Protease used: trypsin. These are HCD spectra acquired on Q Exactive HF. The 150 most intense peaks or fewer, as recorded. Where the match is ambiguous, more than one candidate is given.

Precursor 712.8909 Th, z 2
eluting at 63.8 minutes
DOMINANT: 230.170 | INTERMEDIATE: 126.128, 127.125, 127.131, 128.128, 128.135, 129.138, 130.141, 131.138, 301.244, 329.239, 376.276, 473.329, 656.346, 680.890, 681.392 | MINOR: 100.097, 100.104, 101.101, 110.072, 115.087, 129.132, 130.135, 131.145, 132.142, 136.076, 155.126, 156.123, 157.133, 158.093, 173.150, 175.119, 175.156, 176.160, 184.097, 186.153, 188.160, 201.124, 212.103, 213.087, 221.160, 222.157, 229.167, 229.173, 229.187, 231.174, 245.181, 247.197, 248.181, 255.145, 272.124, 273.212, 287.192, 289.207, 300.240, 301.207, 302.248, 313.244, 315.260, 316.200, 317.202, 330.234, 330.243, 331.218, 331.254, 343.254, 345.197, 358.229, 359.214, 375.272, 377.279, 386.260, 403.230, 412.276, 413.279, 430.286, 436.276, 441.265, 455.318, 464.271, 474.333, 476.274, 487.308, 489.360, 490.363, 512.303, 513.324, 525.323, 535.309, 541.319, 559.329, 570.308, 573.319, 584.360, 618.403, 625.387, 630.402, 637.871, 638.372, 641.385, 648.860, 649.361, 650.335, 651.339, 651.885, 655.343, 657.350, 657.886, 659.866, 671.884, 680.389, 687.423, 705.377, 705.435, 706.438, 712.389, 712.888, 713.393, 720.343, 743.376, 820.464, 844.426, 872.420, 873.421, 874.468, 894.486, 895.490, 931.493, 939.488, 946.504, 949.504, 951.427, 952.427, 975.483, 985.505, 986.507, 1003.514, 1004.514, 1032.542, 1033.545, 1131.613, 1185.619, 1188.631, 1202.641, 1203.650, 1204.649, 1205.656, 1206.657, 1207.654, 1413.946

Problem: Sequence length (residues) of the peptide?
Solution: Length: 8 residues.

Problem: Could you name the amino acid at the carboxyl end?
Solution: Lysine, symbol K.

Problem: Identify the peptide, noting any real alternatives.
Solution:
1. [TMT6plex]-VM[Oxidation]EDSELK[TMT6plex]	99%

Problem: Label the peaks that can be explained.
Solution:
- 230.170: whole tag
- 127.125: reporter ion
- 128.135: reporter ion
- 128.128: reporter ion
- 127.131: reporter ion
- 130.141: reporter ion
- 301.244: a1
- 680.890: p-CH4SO^2+
- 131.138: reporter ion
- 129.138: reporter ion
- 126.128: reporter ion
- 376.276: y1
- 329.239: b1
- 656.346: b4-CH4SO
- 681.392: p-CH4SO^2+ iso1
- 705.435: y4
- 489.360: y2
- 129.132: reporter ion
- 1032.542: y7-CH4SO
- 130.135: reporter ion
- 872.420: b6-CH4SO
- 412.276: b2-CH4SO
- 231.174: whole tag iso1
- 541.319: b3-CH4SO
- 712.888: p^2+
- 618.403: y3
- 985.505: b7-CH4SO
- 657.350: b4-CH4SO iso1
- 377.279: y1 iso1
- 706.438: y4 iso1
- 1033.545: y7-CH4SO iso1
- 302.248: a1 iso1
- 931.493: y6-H2O
- 949.504: y6
- 743.376: b5-CH4SO
- 820.464: y5
- 713.393: p^2+ iso1
- 490.363: y2 iso1
- 476.274: b2
- 720.343: b4
- 131.145: reporter ion
- 873.421: b6-CH4SO iso1
- 687.423: y4-H2O
- 330.243: b1 iso1
- 986.507: b7-CH4SO iso1
- 132.142: reporter ion iso1
- 413.279: b2-CH4SO iso1

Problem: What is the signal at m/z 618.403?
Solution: The signal at m/z 618.403 corresponds to y3, namely the last 3 residues (ELK), charge 1+.

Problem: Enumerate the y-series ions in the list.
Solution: y1, y2, y3, y4, y5 and y6.

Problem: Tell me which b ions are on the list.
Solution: b1, b2 and b4.

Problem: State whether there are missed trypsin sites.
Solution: No, none.